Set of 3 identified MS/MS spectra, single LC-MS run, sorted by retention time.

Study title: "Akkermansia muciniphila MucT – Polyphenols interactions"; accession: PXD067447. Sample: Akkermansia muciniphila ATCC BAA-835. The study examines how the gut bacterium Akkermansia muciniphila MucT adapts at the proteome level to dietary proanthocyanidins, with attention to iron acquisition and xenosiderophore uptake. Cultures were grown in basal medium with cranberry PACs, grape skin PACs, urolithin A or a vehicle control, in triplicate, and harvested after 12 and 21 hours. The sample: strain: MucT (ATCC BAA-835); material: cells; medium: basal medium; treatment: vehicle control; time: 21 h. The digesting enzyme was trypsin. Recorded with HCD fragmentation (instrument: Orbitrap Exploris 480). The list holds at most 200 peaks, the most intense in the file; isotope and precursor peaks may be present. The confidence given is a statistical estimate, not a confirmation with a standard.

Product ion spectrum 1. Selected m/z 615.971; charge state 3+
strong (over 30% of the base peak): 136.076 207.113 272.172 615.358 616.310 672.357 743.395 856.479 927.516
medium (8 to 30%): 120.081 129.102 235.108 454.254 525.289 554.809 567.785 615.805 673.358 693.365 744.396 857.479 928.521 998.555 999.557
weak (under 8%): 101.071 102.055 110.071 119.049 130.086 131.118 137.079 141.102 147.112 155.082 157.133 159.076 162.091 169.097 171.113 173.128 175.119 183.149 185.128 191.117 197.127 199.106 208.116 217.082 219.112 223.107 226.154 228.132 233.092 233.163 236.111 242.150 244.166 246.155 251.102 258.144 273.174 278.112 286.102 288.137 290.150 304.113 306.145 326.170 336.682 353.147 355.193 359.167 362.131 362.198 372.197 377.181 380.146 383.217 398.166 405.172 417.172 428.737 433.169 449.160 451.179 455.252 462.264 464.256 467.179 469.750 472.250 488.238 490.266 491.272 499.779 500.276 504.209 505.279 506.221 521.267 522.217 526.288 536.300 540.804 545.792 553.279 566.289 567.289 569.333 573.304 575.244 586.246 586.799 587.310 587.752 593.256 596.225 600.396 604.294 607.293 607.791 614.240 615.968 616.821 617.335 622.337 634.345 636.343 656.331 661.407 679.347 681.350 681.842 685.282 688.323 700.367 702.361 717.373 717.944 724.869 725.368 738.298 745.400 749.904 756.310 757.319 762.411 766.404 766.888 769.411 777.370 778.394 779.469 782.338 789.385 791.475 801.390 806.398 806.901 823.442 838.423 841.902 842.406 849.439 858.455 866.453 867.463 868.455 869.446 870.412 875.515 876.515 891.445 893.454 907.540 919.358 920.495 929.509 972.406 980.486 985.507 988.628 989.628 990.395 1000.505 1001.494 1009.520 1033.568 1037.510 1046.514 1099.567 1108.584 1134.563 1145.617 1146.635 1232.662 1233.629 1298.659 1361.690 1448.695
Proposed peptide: YAYSESFAAIAFAAHAR (0.99)
Peak labels: y1 (175.119); y2 (246.155); y3 (383.217); y4 (454.254); y5 (525.289); y6 (672.357); y6++ (336.682); y7 (743.395); y7++ (372.197); y8 (856.479); y8++ (428.737); y9 (927.516); y9++ (464.256); y10 (998.555); y10++ (499.779); y11 (1145.617); y12 (1232.662); y13 (1361.690); y13++ (681.350); y14++ (724.869); y15++ (806.398); b2 (235.108); b3 (398.166); b5 (614.240); b9-H2O (972.406); a2 (207.113); a5 (586.246); prec+++ (615.968); AI-CO internal (157.133); AI internal (185.128); FA-CO internal (191.117); SE internal (217.082); FA internal (219.112); YS-CO internal (223.107); YS-H2O internal (233.092); YS internal (251.102); SES-H2O internal (286.102); SFA-H2O internal (288.137); FAA internal (290.150); SES internal (304.113); SFA internal (306.145); YSE-H2O internal (362.131); SFAA internal (377.181); YSE internal (380.146); AYSE internal (451.179); YSES internal (467.179); Imm-E (102.055); Imm-H (110.071); Imm-F (120.081); Imm-Y (136.076); Imm-Y isotope (137.079); a2 isotope (208.116); b2 isotope (236.111); y10++ isotope (500.276); y5 isotope (526.288); y6 isotope (673.358); y14++ isotope (725.368); y7 isotope (744.396); y7 2nd isotope (745.400); y15++ isotope (806.901); y8 isotope (857.479); y9 isotope (928.521); y10 isotope (999.557)

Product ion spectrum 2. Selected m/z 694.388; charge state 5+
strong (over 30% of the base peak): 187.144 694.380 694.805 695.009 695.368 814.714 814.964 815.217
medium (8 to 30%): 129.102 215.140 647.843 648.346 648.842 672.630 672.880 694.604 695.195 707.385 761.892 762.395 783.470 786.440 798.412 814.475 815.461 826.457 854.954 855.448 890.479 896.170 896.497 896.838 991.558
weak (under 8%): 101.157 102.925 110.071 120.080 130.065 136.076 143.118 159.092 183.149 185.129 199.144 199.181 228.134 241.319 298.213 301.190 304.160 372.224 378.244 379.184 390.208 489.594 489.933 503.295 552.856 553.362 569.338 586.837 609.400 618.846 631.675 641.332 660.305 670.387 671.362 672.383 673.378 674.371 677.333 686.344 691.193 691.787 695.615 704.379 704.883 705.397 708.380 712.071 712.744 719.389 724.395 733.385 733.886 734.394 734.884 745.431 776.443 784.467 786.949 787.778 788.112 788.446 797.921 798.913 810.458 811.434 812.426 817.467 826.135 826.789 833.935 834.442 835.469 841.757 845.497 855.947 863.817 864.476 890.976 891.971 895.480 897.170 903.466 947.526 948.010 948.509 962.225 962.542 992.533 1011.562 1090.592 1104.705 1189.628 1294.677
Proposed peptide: LNIVKGLGPVLIVAEGWSVDLPAEVHKTLDER (0.90)
Peak labels: y2 (304.160); y11 (1294.677); y11++ (647.843); y12++ (704.379); y13++ (761.892); y14++ (811.434); y15++ (854.954); b2 (228.134); b11 (1104.705); b11++ (552.856); b12++ (609.400); Imm-H (110.071); Imm-W (159.092); b11++ isotope (553.362); y11++ isotope (648.346); y11++ 2nd isotope (648.842); y12++ isotope (704.883); y13++ isotope (762.395)

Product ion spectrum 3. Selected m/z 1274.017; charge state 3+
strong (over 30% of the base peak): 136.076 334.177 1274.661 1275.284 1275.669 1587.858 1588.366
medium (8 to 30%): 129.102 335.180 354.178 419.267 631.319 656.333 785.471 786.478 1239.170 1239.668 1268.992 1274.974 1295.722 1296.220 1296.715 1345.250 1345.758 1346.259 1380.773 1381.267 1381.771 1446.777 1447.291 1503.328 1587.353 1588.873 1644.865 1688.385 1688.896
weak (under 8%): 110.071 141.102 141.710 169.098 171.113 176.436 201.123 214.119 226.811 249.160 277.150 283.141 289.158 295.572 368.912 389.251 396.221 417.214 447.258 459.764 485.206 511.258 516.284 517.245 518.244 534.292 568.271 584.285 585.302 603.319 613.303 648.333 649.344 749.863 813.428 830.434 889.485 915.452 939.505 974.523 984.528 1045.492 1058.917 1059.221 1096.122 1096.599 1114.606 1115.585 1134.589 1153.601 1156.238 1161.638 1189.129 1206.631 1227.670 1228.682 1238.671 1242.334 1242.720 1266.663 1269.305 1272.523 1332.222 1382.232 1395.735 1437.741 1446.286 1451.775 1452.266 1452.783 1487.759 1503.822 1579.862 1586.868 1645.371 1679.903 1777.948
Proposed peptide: VAYISNPANMAVLTADELAVVNGAAHIESIPWLNKK (0.90)
Peak labels: y3 (389.251); y6 (785.471); y9 (1114.606); y23++ (1238.671); y30++ (1586.868); b2 (171.113); b3 (334.177); b4 (447.258); b5 (534.292); b6 (648.333); y1-H2O (129.102); y9-H2O (1096.599); b5-H2O (516.284); b6-NH3 (631.319); a4 (419.267); NPA internal (283.141); PANMAV internal (584.285); Imm-H (110.071); Imm-Y (136.076); b3 isotope (335.180); y6 isotope (786.478); y23++ isotope (1239.170); y23++ 2nd isotope (1239.668)